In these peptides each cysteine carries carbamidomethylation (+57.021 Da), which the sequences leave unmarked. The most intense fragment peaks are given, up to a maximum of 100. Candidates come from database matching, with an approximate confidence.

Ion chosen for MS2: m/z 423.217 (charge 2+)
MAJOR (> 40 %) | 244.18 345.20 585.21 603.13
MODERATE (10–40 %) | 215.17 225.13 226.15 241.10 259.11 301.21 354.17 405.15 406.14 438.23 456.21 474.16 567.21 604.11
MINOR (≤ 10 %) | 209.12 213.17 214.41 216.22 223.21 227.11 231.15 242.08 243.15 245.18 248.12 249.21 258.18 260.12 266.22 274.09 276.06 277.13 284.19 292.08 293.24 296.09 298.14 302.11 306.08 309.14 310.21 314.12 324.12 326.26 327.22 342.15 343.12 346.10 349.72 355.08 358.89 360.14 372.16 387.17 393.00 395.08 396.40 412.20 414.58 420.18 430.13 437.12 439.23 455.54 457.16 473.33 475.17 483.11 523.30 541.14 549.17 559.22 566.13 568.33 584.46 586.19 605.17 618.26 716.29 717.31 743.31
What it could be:
1) ELEETPK 99%
Calculated mass: 844.4178 Da
Backbone bonds with an ion: 5 of 6
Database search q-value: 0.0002
Precursor neutral mass: 844.419 Da
Order taken from the database: P6-K7
Annotation: 244.18 is y2; 345.20 is y3; 474.16 is y4; 603.13 is y5; 716.29 is y6; 243.15 is b2; 327.22 is y3-H2O; 456.21 is y4-H2O; 225.13 is b2-H2O; 354.17 is b3-H2O; 215.17 is a2; 355.08 is b3-H2O 13C; 475.17 is y4 13C; 604.11 is y5 13C; 717.31 is y6 13C

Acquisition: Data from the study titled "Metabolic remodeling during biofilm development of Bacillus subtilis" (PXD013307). The sample analysed here came from Bacillus subtilis subsp. subtilis NCIB 3610 = ATCC 6051 = DSM 10. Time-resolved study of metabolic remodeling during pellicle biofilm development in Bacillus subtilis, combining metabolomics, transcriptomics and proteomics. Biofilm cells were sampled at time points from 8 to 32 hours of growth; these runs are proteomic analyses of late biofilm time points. Experimental condition: strain: NCIB 3610; material: pellicle biofilm cells; time: 28 h. The proteins were cleaved with trypsin. Spectra were acquired by HCD fragmentation. The fragment scans are low resolution (about ±0.5 m/z).